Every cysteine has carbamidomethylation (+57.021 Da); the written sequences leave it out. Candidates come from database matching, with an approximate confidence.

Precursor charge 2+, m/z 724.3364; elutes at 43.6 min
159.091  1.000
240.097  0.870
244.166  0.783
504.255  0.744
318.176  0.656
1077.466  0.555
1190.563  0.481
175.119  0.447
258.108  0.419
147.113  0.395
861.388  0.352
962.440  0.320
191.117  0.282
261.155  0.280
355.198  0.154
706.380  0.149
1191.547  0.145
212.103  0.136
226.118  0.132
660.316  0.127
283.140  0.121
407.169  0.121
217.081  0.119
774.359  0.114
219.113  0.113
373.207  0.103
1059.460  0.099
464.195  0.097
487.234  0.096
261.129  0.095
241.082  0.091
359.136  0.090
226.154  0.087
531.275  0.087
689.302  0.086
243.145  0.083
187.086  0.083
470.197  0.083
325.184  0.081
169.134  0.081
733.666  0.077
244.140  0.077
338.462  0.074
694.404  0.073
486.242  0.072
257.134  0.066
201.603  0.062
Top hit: EQLDTSNESAEPK
Estimated probability: 90%
Modified residues: none
Elemental formula: C58H94N16O27
Calculated mass: 1446.6474 Da
Intensity explained: 43%
Cleavages seen: 10 of 12
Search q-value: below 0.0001
Precursor neutral mass: 1446.658 Da
Fragment assignments:
- 240.097: b2-H2O
- 244.166: y2
- 1077.466: y10
- 258.108: b2
- 147.113: y1
- 861.388: y8
- 962.440: y9
- 355.198: y3-H2O
- 660.316: y6
- 217.081: internal-DT
- 774.359: y7
- 373.207: y3
- 1059.460: y10-H2O
- 241.082: b2-NH3
- 226.154: y2-H2O
- 531.275: y5

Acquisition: This one is from Homo sapiens. Digestion was done with trypsin. Data were collected on Q Exactive HF.